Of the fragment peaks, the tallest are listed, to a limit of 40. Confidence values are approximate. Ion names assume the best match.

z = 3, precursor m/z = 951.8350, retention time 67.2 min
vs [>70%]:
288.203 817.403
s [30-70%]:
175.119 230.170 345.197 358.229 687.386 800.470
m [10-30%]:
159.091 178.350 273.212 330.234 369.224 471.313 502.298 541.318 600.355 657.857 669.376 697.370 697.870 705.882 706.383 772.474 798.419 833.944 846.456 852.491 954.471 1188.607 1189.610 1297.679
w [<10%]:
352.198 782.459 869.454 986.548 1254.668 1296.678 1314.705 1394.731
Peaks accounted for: 175.119 is y1 +R; 369.224 is y3 +PP; 705.882 is y14^2+; 358.229 is b1 +(tmt)-Q; 471.313 is b2 +L; 600.355 is b3 +E; 687.386 is b4 +S; 800.470 is b5 +L; 986.548 is b6 +W; 1188.607 is b8 +SD; 352.198 is y3-17; 846.456 is y8-17; 1296.678 is y13-17; 697.370 is y14-17^2+; 669.376 is b4-18; 782.459 is b5-18; 330.234 is a1; 772.474 is a5; 159.091 is imm. W; 230.170 is whole tag; 697.870 is y14-17^2+ M+1; 706.383 is y14^2+ M+1; 1189.610 is b8 M+1; 1297.679 is y13-17 M+1
Rank 1: (tmt)-QLESLWSDSPAPPGPQAGPPSRPPR
Confidence in the match: 90%
Chemical formula: C124[13C]4H198N35[15N]O38
Error: +2.1 ppm
Matched intensity: 53%
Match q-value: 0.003
Protein match: RelA-associated inhibitor (PPP1R13L, Q8WUF5)
Taxon: Homo sapiens
Neutral mass: 2852.483 Da
Stretches of unproven order: S7-D8, S9-A11, P12-R22

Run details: Organisms in this study: Homo sapiens and Mus musculus. Cryo-pulverized tumors lysed in 8M urea, LysC/trypsin digested, TMT11 labelled, high-pH RP fractionated (96 to 25 fractions); Fe-NTA phosphopeptide enrichment; Easy-nLC 1200 with Orbitrap Fusion Lumos, HCD. Conditions of this sample: material: patient-derived xenograft tumor; clinical group: ER-positive breast cancer; fraction: 05. Enzymatic digestion was performed using trypsin. Dissociation method: HCD.